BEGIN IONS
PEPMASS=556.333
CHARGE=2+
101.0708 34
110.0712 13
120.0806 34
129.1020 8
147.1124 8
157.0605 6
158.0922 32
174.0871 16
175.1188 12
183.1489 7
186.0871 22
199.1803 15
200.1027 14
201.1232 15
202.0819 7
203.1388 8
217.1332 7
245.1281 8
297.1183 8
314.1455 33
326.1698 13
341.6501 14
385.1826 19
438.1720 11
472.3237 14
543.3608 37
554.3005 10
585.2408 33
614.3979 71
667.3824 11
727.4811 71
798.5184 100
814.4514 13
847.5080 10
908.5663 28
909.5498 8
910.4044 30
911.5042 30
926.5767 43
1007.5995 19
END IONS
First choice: NAQALAAALLR, 99%
Molecular formula: C48H86N16O14; Theoretical neutral mass: 1110.6509 Da; Stretches of unproven order: N1-A2, A8-L10
Labelled peaks: Q immonium = 101.0708, a(2) = 158.0922, y(1) = 175.1188, b(2) = 186.0871, int(AQ) = 200.1027, b(3)-NH3 = 297.1183, b(3) = 314.1455, b(4) = 385.1826, y(4) = 472.3237, y(5) = 543.3608, y(6) = 614.3979, y(7) = 727.4811, y(8) = 798.5184, y(9)-NH3 = 909.5498, y(9) = 926.5767

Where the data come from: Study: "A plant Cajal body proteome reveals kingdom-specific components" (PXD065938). The sample was taken from Nicotiana benthamiana. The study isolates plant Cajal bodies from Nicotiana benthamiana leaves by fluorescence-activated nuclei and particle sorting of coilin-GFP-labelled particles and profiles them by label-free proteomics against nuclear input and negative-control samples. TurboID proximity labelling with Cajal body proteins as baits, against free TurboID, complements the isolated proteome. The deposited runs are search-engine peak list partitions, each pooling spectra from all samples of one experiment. Sample conditions: material: leaf nuclear fractions and isolated Cajal bodies; extract: fluorescence-activated sorted nuclei and particles, crosslink reversed; method: label-free, Orbitrap Exploris 480, top20 HCD; pooled peak list. Peptides were generated by digestion with trypsin. Note that fragments of known charge are reported as if singly charged.